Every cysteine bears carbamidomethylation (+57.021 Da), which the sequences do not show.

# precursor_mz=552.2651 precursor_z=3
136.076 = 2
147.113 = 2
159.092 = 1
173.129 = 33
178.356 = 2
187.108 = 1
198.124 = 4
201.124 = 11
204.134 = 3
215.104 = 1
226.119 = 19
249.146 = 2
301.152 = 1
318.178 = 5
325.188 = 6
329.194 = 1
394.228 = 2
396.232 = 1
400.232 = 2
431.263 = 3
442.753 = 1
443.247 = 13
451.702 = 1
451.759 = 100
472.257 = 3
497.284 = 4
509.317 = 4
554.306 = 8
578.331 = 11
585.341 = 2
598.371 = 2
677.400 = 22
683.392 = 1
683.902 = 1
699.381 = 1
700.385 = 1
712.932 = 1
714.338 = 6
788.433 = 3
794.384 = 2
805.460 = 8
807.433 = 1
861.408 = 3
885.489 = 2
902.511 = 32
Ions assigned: y3 +GPR 329.194, y4 +A 400.232, y5 +P 497.284, y5++ 249.146, y6 +G 554.306, y7 +C 714.338, y8 +F 861.408, b7 794.384, b2-H2O 198.124, imm(Y) 136.076, imm(W) 159.092
Candidates: {"SKYGWTAFCGPAGPR": "90%"}
Precursor mass error: +0.8 ppm | Share of listed intensity explained: 10% | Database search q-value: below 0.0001 | Precursor neutral mass: 1653.773 Da
Looks chimeric with: TVPQVFINGK [z=2] - y1 147.113, b2 201.124, y2 204.134, y3 318.178, y4 431.263, y5 578.331, y6 677.400, y7 805.460, y8 902.511

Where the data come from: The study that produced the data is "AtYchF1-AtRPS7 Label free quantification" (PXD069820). Taxon: Arabidopsis thaliana. Sample details: material: whole seedlings; time: 11 days old. Protease: trypsin. Run on Orbitrap Fusion Lumos, fragmented with HCD.